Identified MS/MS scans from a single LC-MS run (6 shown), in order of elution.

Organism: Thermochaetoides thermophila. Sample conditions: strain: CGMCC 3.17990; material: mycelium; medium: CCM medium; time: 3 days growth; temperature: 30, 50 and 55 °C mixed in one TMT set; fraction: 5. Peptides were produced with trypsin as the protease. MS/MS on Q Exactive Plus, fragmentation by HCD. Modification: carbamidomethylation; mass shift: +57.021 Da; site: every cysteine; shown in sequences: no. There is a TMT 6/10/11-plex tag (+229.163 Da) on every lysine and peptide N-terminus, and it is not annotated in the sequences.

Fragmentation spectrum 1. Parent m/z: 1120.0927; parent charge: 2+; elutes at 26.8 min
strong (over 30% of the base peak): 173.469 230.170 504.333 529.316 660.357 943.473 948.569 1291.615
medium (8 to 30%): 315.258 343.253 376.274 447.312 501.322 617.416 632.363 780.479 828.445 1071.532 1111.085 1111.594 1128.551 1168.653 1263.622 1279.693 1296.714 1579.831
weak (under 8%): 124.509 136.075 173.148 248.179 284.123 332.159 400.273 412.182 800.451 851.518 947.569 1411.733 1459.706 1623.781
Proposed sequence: LGEMPADQGYPAYLGAK (0.99)
Theoretical neutral mass: 2238.1760 Da
Protein match: V-type proton ATPase catalytic subunit A (CTHT_0027860, G0S792)
Measured neutral mass: 2238.171 Da
Stretches of unproven order: P5-A6
Annotation: 376.274 [y1], 447.312 [y2], 504.333 [y3], 617.416 [y4], 780.479 [y5], 851.518 [y6], 948.569 [y7], 1168.653 [y9], 1296.714 [y10], 1411.733 [y11], 1579.831 [y13], 343.253 [b1], 400.273 [b2], 529.316 [b3], 660.357 [b4], 828.445 [b6], 943.473 [b7], 1071.532 [b8], 1128.551 [b9], 1291.615 [b10], 1459.706 [b12], 1279.693 [y10-NH3], 315.258 [a1], 501.322 [a3], 632.363 [a4], 800.451 [a6], 1263.622 [a10], 1111.085 [precursor-H2O++], 284.123 [PAD internal], 332.159 [YPA internal], 412.182 [PADQ internal], 136.075 [imm. Y], 230.170 [cleaved tag], 1111.594 [precursor-H2O++ isotope]

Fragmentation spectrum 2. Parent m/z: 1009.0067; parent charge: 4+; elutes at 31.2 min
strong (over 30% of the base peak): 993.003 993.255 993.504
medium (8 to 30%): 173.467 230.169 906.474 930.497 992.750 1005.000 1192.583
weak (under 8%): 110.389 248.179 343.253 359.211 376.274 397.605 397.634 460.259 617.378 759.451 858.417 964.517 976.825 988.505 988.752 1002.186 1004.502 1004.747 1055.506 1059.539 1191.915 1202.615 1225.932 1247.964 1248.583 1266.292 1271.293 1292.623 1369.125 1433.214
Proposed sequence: ETPWDVM(ox)PDLYFYRDPEAEAEEKIEEK (0.90)
Theoretical neutral mass: 4031.9959 Da
Protein match: Small ribosomal subunit protein uS2 (RPS0, G0RYF9)
Measured neutral mass: 4031.998 Da
Stretches of unproven order: P3-D5, V6-D9, L10-D15, P16-E21, E22-E26
Annotation: 376.274 [y1], 617.378 [y6++], 930.497 [y12++], 906.474 [y18+++], 1191.915 [y25+++], 359.211 [b1], 460.259 [b2], 858.417 [b5], 993.003 [precursor-CH4SO++++], 1004.502 [precursor-H2O++++], 1004.747 [precursor-NH3++++], 230.169 [cleaved tag], 993.255 [precursor-CH4SO++++ isotope], 993.504 [precursor-CH4SO++++ 2nd isotope], 1005.000 [precursor-NH3++++ isotope]

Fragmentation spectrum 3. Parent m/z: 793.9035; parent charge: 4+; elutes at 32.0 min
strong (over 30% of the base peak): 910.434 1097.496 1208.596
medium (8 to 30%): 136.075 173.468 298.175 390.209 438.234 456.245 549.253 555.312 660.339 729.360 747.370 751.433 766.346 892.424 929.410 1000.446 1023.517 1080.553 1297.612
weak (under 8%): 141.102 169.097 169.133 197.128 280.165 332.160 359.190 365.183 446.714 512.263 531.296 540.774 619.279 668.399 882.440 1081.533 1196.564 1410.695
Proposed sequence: ETAESYLGQPVTSAVITVPAYFNDSQR (0.99)
Theoretical neutral mass: 3171.5927 Da
Protein match: Heat shock protein 70-like protein (CTHT_0007430, G0RYP6)
Measured neutral mass: 3171.585 Da
Stretches of unproven order: E1-A3, G8-Q9, P10-V15, N23-D24, S25-R27
Annotation: 390.209 [y3], 619.279 [y5], 766.346 [y6], 929.410 [y7], 1000.446 [y8], 1097.496 [y9], 549.253 [y9++], 1196.564 [y10], 1297.612 [y11], 1410.695 [y12], 531.296 [b3], 660.339 [b4], 747.370 [b5], 910.434 [b6], 1023.517 [b7], 1208.596 [b9], 729.360 [b5-H2O], 892.424 [b6-H2O], 882.440 [a6], 141.102 [PA-CO internal], 169.097 [PA internal], 169.133 [PV-CO internal], 197.128 [PV internal], 280.165 [PVT-H2O internal], 298.175 [PVT internal], 332.160 [PAY internal], 359.190 [VTSA internal], 456.245 [PVTSA internal], 555.312 [PVTSAV internal], 136.075 [imm. Y]

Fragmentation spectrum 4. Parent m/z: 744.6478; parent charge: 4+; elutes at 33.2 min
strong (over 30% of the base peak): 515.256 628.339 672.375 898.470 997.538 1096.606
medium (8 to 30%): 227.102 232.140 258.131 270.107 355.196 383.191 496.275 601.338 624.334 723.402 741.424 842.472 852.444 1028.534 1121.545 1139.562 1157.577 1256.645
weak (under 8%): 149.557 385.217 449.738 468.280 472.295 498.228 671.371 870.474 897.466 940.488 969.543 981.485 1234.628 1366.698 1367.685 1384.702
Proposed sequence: EIEAPEVVPGDILQVEEGTIIPADGR (0.99)
Theoretical neutral mass: 2974.5702 Da
Protein match: Plasma membrane ATPase (CTHT_0008510, G0S027)
Measured neutral mass: 2974.562 Da
Stretches of unproven order: E1-I2, P5-E6, P9-L13, E17-G18, P22-D24, G25-R26
Annotation: 232.140 [y2], 515.256 [y5], 258.131 [y5++], 628.339 [y6], 741.424 [y7], 842.472 [y8], 1028.534 [y10], 1157.577 [y11], 1256.645 [y12], 1384.702 [y13], 940.488 [y18++], 472.295 [b2], 601.338 [b3], 672.375 [b4], 898.470 [b6], 997.538 [b7], 1096.606 [b8], 498.228 [y5-NH3], 1139.562 [y11-H2O], 1366.698 [y13-H2O], 1367.685 [y13-NH3], 870.474 [a6], 969.543 [a7], 227.102 [PE internal], 270.107 [PGD internal], 383.191 [PGDI internal], 496.275 [PGDIL internal], 624.334 [PGDILQ internal]

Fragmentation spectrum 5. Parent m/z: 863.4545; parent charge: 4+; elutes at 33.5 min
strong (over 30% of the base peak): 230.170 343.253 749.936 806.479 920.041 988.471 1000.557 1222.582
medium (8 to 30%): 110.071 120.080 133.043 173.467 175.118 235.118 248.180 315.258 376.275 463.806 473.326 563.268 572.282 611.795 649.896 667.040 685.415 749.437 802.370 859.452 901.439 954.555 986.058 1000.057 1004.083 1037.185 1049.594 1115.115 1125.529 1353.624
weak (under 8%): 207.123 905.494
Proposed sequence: IPEKPGAFAELINCVMPHSVTEFSYR (0.99)
Theoretical neutral mass: 3449.7881 Da
Protein match: Threonine dehydratase (CTHT_0048140, G0SAX5)
Measured neutral mass: 3449.789 Da
Stretches of unproven order: P2-K4, P5-F8, I12-N13, T21-E22, F23-Y25
Annotation: 175.118 [y1], 572.282 [y4], 802.370 [y6], 901.439 [y7], 988.471 [y8], 1125.529 [y9], 563.268 [y9++], 1222.582 [y10], 611.795 [y10++], 1353.624 [y11], 343.253 [b1], 463.806 [b4++], 649.896 [b8++], 685.415 [b9++], 749.936 [b10++], 806.479 [b11++], 920.041 [b13++], 1000.057 [b14++], 1049.594 [b15++], 1115.115 [b16++], 315.258 [a1], 207.123 [PH-CO internal], 235.118 [PH internal], 110.071 [imm. H], 120.080 [imm. F], 133.043 [imm. C(cam)], 230.170 [cleaved tag], 1000.557 [b14++ isotope]

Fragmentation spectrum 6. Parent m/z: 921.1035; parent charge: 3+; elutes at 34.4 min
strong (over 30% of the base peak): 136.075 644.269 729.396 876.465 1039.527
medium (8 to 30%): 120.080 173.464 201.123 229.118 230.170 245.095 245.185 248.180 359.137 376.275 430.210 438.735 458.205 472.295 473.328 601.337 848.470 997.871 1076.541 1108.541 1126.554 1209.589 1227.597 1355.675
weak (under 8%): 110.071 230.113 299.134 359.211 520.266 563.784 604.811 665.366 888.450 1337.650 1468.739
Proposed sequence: EIEQFYSTQIEEM(ox)PM(ox)NVADLI (0.99)
Theoretical neutral mass: 2760.3077 Da
Protein match: ATP-dependent RNA helicase eIF4A (CTHT_0067210, G0SGQ7)
Measured neutral mass: 2760.289 Da
Stretches of unproven order: E11-M13, P14-D19
Annotation: 245.185 [y2], 888.450 [y8], 359.211 [b1], 472.295 [b2], 601.337 [b3], 729.396 [b4], 876.465 [b5], 1039.527 [b6], 1126.554 [b7], 1227.597 [b8], 1355.675 [b9], 1468.739 [b10], 1108.541 [b7-H2O], 1209.589 [b8-H2O], 1337.650 [b9-H2O], 848.470 [a5], 201.123 [DL-CO internal], 229.118 [DL internal], 230.113 [TQ internal], 245.095 [M(ox)P internal], 359.137 [PM(ox)N internal], 458.205 [PM(ox)NV internal], 644.269 [PM(ox)NVAD internal], 120.080 [imm. F], 136.075 [imm. Y], 230.170 [cleaved tag]